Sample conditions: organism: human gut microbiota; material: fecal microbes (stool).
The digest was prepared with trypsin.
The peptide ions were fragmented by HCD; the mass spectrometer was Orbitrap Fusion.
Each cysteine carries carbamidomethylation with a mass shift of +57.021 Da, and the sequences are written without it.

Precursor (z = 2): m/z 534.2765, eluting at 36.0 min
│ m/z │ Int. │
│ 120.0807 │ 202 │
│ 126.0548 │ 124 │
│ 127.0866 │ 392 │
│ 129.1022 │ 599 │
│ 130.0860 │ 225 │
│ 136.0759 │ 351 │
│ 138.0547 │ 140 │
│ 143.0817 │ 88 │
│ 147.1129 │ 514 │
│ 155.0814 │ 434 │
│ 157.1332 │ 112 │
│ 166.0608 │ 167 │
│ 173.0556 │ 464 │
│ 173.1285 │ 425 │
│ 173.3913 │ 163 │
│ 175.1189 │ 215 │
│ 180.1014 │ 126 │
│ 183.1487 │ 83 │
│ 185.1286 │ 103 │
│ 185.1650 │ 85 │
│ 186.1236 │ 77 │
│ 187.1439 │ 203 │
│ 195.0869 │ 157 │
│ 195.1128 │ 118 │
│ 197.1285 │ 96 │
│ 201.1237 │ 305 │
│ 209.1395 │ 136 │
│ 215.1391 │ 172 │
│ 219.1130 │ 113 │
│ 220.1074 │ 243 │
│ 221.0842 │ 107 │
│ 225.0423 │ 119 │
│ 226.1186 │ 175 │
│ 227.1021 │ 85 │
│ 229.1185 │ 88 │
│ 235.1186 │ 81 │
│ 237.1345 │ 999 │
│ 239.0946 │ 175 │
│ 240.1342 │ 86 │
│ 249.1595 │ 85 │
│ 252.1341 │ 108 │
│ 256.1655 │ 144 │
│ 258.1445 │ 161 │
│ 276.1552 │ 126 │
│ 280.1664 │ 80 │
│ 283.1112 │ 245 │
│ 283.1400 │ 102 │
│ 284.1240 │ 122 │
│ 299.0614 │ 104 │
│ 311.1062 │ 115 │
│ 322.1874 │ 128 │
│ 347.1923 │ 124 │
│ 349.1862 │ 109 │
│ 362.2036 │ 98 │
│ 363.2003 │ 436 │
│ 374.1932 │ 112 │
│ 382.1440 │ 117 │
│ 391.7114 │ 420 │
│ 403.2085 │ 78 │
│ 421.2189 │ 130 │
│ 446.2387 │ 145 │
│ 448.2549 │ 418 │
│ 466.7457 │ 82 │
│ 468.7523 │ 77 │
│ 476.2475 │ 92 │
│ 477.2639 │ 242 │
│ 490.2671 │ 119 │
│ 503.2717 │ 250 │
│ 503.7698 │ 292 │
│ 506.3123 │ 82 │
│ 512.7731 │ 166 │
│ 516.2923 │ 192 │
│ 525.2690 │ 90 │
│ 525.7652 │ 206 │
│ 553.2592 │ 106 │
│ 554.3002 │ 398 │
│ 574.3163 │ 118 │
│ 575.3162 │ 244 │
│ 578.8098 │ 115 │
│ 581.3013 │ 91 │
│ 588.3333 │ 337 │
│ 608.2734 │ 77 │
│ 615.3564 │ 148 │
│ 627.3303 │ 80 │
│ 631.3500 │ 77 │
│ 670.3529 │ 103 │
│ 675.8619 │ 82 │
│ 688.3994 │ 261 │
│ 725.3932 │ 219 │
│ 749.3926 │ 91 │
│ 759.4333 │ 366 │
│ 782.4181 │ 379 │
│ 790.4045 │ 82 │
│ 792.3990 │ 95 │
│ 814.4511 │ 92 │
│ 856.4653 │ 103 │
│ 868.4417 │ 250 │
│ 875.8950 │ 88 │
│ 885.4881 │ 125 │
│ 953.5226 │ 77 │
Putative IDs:
1. (+43.01)-EIGHGALAEK	0.90
Mods: carbamylation on the N-terminus
Intensity explained: 27%
Observed mass: 1066.538 Da
Marked peaks: 129.1022 (y1-H2O), 130.0860 (y1-NH3), 147.1129 (y1), 173.0556 (b1), 256.1655 (internal ALA), 258.1445 (a2), 276.1552 (y2), 347.1923 (y3), 363.2003 (y7(2+)), 391.7114 (y8(2+)), 448.2549 (y9(2+)), 525.2690 (precursor-H2O(2+)), 525.7652 (precursor-NH3(2+)), 588.3333 (y6), 608.2734 (b6), 725.3932 (y7), 782.4181 (y8), 792.3990 (b8)